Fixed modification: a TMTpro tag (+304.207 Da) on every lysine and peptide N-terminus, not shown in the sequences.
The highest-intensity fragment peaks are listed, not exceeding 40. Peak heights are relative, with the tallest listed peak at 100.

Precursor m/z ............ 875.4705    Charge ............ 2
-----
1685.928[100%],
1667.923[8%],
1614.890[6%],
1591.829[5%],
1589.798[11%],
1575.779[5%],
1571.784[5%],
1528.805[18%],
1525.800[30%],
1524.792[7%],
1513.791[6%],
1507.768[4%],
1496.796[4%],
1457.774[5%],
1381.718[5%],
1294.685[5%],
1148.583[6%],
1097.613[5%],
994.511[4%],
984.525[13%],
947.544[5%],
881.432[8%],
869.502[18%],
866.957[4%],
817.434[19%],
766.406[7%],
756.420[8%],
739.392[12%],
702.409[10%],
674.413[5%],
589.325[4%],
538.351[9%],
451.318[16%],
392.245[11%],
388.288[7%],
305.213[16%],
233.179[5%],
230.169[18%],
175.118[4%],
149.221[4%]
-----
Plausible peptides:
  SM(+15.99)NIDLW(+31.99)SK, probability 0.90
Theoretical neutral mass: 1748.9264 Da; Share of listed intensity explained: 40%; Source protein: Leucine-rich PPR motif-containing protein, mitochondrial (Lrpprc, Q6PB66); Position in protein: 550-558; Measured neutral mass: 1748.926 Da
Peak labels: 451.318 y(1), 538.351 y(2), 756.420 y(3), 869.502 y(4), 984.525 y(5), 1097.613 y(6), 392.245 b(1), 766.406 b(4), 881.432 b(5), 994.511 b(6), 739.392 y(3)-NH3, 1294.685 y(8)-CH4SO, 589.325 b(3)-CH4SO, 702.409 b(4)-CH4SO, 817.434 b(5)-CH4SO, 1148.583 b(7)-CH4SO, 866.957 p-NH3++, 305.213 tag ion

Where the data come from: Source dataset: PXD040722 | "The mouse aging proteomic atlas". Species sampled: Mus musculus. Experimental condition: strain: C57BL/6J; genotype: wild type; mixed in run: ages 6, 15, 24 and 30 months. Digested with trypsin. Data were collected on Orbitrap Fusion Lumos.